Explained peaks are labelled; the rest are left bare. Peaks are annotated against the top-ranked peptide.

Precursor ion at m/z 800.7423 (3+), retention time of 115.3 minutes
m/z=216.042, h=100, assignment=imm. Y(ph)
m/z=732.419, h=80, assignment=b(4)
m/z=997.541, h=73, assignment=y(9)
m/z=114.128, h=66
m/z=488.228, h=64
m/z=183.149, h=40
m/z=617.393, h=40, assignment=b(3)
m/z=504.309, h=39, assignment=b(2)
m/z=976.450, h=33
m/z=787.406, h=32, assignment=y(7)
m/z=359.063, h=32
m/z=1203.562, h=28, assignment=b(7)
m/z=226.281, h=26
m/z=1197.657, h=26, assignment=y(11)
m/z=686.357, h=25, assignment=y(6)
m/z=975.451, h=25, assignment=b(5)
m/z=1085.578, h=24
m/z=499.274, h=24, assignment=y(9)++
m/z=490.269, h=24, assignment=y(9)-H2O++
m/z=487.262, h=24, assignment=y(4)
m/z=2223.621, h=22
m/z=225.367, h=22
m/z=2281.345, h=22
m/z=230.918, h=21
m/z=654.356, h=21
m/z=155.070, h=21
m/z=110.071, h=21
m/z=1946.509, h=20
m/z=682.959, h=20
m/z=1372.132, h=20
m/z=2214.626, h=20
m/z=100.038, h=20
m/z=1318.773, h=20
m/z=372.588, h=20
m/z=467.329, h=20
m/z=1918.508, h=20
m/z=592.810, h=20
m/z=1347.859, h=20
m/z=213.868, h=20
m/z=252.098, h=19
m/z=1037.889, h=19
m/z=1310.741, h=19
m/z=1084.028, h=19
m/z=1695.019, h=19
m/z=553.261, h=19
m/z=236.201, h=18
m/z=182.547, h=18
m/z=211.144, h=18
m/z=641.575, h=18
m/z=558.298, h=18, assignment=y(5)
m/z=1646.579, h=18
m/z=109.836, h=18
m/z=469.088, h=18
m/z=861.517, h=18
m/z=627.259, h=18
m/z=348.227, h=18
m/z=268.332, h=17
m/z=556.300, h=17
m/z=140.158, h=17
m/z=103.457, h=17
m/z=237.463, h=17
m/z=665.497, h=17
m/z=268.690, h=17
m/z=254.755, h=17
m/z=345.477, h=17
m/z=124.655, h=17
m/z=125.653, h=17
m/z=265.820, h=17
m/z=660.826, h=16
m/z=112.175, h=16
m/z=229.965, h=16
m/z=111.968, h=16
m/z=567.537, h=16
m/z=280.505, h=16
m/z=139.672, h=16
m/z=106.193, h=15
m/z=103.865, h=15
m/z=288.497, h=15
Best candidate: [+304.2071]-QALDY[+79.9663]VELSPLTQASPQR
Est. probability: 0.99
Not ruled out: n/a
Molecular formula: C96[13C]7H168N25[15N]2O36P | Precursor mass error: -0.3 ppm | Matched intensity: 30% | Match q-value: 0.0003 | Neutral mass: 2399.205 Da | Order not shown by the fragments: Q1-A2, V6-E7, L8-S9, P10-L11, S15-R18

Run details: Sample species: Homo sapiens. The sample: material: cultured cancer cells; medium: RPMI-1640 with 10% FBS; extract: phosphotyrosine peptide immunoprecipitation then Fe-NTA enrichment. For digestion, trypsin was used. Acquired on Orbitrap Exploris 480 with HCD.